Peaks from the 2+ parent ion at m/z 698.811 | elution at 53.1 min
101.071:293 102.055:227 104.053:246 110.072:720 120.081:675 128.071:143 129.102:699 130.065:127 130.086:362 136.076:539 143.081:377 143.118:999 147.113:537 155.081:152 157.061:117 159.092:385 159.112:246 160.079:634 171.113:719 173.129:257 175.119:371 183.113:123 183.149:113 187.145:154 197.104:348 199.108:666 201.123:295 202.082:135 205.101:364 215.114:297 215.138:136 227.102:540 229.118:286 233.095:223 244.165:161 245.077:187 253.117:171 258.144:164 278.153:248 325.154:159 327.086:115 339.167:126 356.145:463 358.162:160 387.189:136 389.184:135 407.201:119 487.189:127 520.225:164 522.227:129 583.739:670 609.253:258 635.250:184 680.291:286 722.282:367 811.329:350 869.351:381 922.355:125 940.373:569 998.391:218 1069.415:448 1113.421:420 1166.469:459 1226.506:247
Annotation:
147.113	y1 +K
520.225	y4 +DEE
635.250	y5 +D
722.282	y6 +S
869.351	y7 +F
998.391	y8 +E
1113.421	y9 +D
1226.506	y10 +L
171.113	b2 +AV
129.102	y1-H2O
130.086	y1-NH3
258.144	y2-H2O
387.189	y3-H2O
143.118	a2
358.162	internal LDE
102.055	immonium E
120.081	immonium F
Proposed sequence: AVLDEFSDDEEK (99%)
Modified residues: none | Elemental formula: C59H89N13O26 | Calculated mass: 1395.6042 Da | Explained intensity: 33% | Residues whose order the peaks leave open: A1-V2, D9-E11

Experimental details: Derived from Drosophila melanogaster. The proteins had been digested by trypsin. The instrument in this experiment was Q Exactive; ions were fragmented by HCD.